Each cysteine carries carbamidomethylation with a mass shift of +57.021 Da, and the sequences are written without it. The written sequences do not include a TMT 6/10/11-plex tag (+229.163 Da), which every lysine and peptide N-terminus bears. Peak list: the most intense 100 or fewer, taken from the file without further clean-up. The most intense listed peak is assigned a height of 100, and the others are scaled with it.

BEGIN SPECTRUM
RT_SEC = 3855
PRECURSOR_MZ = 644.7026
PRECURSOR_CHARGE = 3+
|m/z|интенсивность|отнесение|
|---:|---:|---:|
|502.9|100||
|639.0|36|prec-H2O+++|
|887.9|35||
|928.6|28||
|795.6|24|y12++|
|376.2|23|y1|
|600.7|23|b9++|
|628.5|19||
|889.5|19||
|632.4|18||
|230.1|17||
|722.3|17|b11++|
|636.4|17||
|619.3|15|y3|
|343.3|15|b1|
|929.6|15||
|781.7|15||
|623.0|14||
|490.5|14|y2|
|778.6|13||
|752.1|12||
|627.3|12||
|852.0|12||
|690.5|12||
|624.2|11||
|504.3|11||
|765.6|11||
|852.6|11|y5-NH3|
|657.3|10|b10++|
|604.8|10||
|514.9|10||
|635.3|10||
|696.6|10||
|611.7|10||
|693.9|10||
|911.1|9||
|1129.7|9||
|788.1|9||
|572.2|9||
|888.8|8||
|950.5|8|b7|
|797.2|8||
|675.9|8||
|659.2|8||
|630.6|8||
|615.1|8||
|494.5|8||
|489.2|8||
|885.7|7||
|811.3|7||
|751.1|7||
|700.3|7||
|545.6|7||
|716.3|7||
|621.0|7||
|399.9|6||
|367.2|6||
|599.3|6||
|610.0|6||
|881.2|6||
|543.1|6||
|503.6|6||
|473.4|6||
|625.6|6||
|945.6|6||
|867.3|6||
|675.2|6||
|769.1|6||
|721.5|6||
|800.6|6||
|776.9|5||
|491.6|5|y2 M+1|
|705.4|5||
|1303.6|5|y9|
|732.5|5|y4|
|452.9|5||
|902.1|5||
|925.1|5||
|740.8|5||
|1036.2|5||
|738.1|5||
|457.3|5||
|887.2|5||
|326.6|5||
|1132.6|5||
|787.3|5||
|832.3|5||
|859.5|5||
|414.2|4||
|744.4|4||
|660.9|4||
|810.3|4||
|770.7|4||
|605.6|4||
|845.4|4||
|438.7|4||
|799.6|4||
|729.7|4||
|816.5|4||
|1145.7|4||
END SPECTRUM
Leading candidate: LGTQLADLHLENK with a sodium ion in place of a proton (+21.982 Da) (unlocalised)
Confidence: 0.90
Species: Mus musculus
Neutral mass: 1931.086 Da

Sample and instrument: The study's record names Homo sapiens and Mus musculus. The study asks how the CTLH (GID) ubiquitin ligase complex, directed by YPEL5, eliminates RNA-regulatory proteins during late erythropoiesis. These runs are the 12 basic reversed-phase fractions of one TMT-multiplexed proteomics experiment on sorted blood reticulocytes, apparently comparing mice deficient in UBE2H or MAEA (CTLH pathway components) with controls. Experimental condition: material: sorted blood reticulocytes; method: TMT multiplexed, SPS-MS3 with FAIMS; fraction: BPRP fraction 10. The protease used was trypsin. Fragmented by CID. Fragment tolerance: 0.5 m/z.